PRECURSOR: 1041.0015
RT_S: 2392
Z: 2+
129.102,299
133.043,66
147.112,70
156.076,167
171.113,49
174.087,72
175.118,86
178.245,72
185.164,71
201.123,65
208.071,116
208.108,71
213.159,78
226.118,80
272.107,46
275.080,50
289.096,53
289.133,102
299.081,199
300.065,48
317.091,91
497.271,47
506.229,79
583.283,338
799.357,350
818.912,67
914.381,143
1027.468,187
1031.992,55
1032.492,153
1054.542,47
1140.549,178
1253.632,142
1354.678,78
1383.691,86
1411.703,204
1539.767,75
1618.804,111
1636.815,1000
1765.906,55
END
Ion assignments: y1 +R (175.118), y5 (583.283), y7 +TD (799.357), y8 +D (914.381), y9 +I (1027.468), y10 +I (1140.549), y11 +I (1253.632), y12 +T (1354.678), y13 +G (1411.703), y14 +Q (1539.767), y15 +P (1636.815), y15^2 (818.912), b2 +(+42.01)-NC(+57.02) (317.091), b9 (1054.542), b12 +IDT (1383.691), y15-H2O (1618.804), b2-H2O (299.081), b2-NH3 (300.065), a2 (289.096), precursor-H2O^2 (1031.992), precursor-NH3^2 (1032.492), internal-PQ (226.118), internal-C(+57.02)K (289.133), internal-PQGTI (497.271), immonium C(cam) (133.043)
Candidate: (+42.01)-NC(+57.02)KPQGTIIIDTDSFSSR, probability 85%
Modified residues: acetylation on the N-terminus and carbamidomethylation on C2
Formula: C87H141N25O32S
Bonds covered: 13 of 17
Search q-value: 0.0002
Measured neutral mass: 2079.988 Da

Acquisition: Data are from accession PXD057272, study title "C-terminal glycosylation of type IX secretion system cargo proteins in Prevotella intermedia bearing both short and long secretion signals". Species sampled: Prevotella intermedia ATCC 25611 = DSM 20706. Recorded for this sample: strain: ATCC 25611; medium: brain-heart infusion and tryptic soy broth with hemin, vitamin K and cysteine; time: 24 h growth. The peptides come from proteins digested with trypsin. Acquired on Orbitrap Fusion Lumos.